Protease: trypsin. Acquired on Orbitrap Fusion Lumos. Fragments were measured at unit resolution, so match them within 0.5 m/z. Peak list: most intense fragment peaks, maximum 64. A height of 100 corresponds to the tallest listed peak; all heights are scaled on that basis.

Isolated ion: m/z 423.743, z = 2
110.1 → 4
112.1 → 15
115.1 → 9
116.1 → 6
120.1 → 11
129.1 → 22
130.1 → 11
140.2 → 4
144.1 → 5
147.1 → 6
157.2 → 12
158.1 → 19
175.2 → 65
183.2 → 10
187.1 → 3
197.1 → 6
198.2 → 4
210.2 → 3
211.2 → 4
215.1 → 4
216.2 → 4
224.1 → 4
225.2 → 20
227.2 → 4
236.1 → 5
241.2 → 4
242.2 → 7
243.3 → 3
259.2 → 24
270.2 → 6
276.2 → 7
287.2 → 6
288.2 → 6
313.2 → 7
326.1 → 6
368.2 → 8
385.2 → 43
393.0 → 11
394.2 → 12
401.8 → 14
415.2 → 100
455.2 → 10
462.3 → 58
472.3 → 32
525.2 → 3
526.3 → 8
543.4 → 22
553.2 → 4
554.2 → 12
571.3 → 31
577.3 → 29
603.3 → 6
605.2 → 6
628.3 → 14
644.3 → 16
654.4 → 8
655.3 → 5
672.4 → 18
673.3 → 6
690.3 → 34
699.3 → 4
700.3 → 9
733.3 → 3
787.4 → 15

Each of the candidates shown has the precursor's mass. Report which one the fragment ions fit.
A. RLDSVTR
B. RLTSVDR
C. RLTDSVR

A, i.e. RLDSVTR.

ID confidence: very high
What each peak is:
y1+ +R 175.2
y2+ +T 276.2
y4+ +SV 462.3
y5+ +D 577.3
y6+ +L 690.3
b2+ +RL 270.2
b3+ +D 385.2
b4+ +S 472.3
b5+ +V 571.3
b6+ +T 672.4
y1-H2O+ 157.2
y1-NH3+ 158.1
y2-NH3+ 259.2
b3-NH3+ 368.2
b4-NH3+ 455.2
b5-H2O+ 553.2
b5-NH3+ 554.2
b6-H2O+ 654.4
a1+ 129.1
a2+ 242.2
a5+ 543.4
a6+ 644.3
p-H2O++ 415.2